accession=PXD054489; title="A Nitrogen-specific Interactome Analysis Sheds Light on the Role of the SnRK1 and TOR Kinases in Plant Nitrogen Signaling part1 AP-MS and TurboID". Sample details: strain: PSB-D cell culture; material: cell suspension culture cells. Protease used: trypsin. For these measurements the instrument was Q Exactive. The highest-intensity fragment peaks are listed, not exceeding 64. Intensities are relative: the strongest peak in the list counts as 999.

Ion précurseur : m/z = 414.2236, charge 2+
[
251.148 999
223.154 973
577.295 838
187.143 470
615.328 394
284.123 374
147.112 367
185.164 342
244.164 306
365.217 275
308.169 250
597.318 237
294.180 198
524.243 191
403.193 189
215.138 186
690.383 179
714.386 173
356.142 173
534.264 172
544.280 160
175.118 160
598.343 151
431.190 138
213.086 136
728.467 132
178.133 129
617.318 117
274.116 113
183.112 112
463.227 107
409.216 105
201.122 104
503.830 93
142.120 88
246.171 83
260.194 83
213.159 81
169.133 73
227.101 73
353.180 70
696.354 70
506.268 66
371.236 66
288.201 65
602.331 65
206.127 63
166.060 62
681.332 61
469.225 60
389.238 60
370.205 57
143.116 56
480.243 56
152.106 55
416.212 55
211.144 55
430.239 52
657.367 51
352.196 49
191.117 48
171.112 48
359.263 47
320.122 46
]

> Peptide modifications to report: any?
No reportable modification.

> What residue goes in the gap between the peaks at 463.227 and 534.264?
A residue mass of 71.037, that of alanine (A), matches the observed gap of 71.037.

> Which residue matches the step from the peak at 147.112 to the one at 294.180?
The spacing comes out at 147.068. That corresponds to phenylalanine (F), residue mass 147.068.

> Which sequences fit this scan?
HLPDAFK
Chance of being right: 0.99

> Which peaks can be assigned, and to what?
147.112 y1, 223.154 a2, 251.148 b2, 284.123 int PDA, 294.180 y2, 365.217 y3, 431.190 int PDAF, 463.227 b4, 480.243 y4, 506.268 a5, 534.264 b5, 577.295 y5, 681.332 b6, 690.383 y6

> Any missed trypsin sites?
Zero.